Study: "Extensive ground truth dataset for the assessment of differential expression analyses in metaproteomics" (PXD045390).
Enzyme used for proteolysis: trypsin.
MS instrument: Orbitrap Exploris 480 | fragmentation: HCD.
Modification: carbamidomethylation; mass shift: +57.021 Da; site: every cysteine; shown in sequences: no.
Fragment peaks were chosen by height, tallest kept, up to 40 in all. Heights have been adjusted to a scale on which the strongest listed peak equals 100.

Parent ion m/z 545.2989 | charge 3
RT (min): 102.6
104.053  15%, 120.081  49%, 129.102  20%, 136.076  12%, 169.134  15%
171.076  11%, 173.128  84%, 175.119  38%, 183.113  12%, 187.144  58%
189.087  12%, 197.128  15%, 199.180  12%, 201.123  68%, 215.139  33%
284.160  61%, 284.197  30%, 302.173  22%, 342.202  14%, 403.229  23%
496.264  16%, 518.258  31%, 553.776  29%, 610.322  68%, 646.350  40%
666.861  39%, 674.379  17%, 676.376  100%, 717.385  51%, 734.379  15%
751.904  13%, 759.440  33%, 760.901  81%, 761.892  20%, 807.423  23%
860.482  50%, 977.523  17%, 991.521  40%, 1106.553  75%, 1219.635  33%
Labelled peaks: y1 at 175.119; y3 at 403.229; y4 at 518.258; y5 at 646.350; y6 at 759.440; y7 at 860.482; y8 at 991.521; y8 2+ at 496.264; y9 at 1106.553; y9 2+ at 553.776; y10 at 1219.635; y10 2+ at 610.322; y11 2+ at 666.861; y12 2+ at 717.385; y13 2+ at 760.901; b2 at 201.123; b3 at 302.173; y13-H2O 2+ at 751.904; b2-H2O at 183.113; b3-H2O at 284.160; a2 at 173.128; internal-ST-H2O at 171.076; internal-TL-CO at 187.144; internal-ST at 189.087; internal-TL-H2O at 197.128; internal-TL at 215.139; internal-LLD at 342.202; immonium M at 104.053
ID: ISTLLDMTLKDVER [99%]
Molecular formula: C70H124N18O24S | Error: -0.5 ppm | Bonds covered: 12 of 13 | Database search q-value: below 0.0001 | Measured neutral mass: 1632.875 Da | Order taken from the database: V12-E13
Probably co-isolated: IGIMPGSIFR (2+), giving b3 at 284.197; y6 at 676.376; y7 at 807.423; y9 at 977.523